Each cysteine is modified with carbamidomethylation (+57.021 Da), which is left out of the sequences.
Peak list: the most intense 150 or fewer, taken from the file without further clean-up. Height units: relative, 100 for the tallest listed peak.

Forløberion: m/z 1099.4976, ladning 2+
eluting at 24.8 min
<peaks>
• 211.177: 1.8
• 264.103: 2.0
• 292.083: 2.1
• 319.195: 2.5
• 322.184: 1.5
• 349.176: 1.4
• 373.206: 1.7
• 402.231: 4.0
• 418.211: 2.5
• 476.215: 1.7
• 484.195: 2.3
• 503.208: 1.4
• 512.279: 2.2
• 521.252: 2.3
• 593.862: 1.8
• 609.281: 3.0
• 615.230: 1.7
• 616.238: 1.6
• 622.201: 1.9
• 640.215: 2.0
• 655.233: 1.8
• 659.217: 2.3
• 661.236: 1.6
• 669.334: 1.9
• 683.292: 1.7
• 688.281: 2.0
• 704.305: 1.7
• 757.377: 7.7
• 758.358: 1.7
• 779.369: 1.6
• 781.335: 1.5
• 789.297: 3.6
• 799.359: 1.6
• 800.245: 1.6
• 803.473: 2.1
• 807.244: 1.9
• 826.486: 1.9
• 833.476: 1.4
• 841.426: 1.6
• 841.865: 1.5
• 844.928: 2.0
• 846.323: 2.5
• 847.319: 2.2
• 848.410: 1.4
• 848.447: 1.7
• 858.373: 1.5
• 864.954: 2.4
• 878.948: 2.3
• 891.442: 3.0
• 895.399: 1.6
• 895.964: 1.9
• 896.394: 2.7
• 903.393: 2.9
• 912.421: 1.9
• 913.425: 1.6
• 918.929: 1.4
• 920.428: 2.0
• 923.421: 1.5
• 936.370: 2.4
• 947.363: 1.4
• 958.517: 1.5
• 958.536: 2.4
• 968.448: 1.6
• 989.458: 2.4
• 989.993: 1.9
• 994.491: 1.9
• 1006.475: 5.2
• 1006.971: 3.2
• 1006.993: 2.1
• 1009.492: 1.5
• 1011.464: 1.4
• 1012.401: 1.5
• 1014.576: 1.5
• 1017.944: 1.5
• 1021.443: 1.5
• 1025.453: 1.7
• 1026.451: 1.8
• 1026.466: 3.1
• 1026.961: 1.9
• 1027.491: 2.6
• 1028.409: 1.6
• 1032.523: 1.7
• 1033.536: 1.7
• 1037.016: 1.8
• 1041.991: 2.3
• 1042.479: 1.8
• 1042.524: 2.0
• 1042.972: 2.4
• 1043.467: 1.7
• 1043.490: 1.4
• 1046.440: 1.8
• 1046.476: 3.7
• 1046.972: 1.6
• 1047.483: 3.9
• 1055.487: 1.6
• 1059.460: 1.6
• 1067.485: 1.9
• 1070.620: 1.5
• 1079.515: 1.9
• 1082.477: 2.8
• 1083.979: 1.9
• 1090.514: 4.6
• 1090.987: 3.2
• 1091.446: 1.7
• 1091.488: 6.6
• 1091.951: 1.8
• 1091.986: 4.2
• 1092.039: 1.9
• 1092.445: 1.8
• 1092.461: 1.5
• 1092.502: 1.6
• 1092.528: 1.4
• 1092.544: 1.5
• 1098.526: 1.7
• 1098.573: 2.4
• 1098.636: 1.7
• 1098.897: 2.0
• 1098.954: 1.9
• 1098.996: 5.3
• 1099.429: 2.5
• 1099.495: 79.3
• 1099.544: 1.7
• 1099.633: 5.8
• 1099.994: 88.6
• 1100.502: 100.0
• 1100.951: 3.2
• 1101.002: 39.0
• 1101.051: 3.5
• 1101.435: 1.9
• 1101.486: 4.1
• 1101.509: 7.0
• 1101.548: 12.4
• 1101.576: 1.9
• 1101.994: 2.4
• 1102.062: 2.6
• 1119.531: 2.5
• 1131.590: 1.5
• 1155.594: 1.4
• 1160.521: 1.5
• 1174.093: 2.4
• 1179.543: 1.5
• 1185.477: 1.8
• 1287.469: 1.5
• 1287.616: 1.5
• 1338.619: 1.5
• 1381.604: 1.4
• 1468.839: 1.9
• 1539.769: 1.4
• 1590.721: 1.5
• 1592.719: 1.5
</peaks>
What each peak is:
- y3, 319.195
- y5, 521.252
- b5, 661.236
- b6, 789.297
- b7, 846.323
- b7+i, 847.319
- b8, 947.363
- y18(2+), 968.448
- b19-NH3(2+), 1017.944
- y10-H2O, 1021.443
- b19(2+), 1026.451
- b19(2+)+i, 1026.961
- b9-H2O, 1028.409
- y19(2+), 1041.991
- b9, 1046.440
- prec-NH3(2+), 1090.987
- prec-NH3(2+)+i, 1091.488
- prec-NH3(2+)+2i, 1091.986
- prec(2+), 1099.495
- prec(2+)+i, 1099.994
- prec(2+)+2i, 1100.502
- prec(2+)+3i, 1101.002
- b14, 1590.721
Candidate: DFTCHQGTVLSCAISSDATK (90%)
Modifications: only the fixed ones
Formula: C90H144N26O34S2
Mass error: +1.2 ppm
Share of listed intensity explained: 55%
Precursor neutral mass: 2196.981 Da

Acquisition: The sample was sourced from Mus musculus. Sample details: material: spleen macrophages; health: beta-thalassemia; genotype: Hbbth3/+ (heterozygous beta1/beta2 globin deletion). Cleavage enzyme: trypsin. The experiment used timsTOF Pro 2 as its mass spectrometer.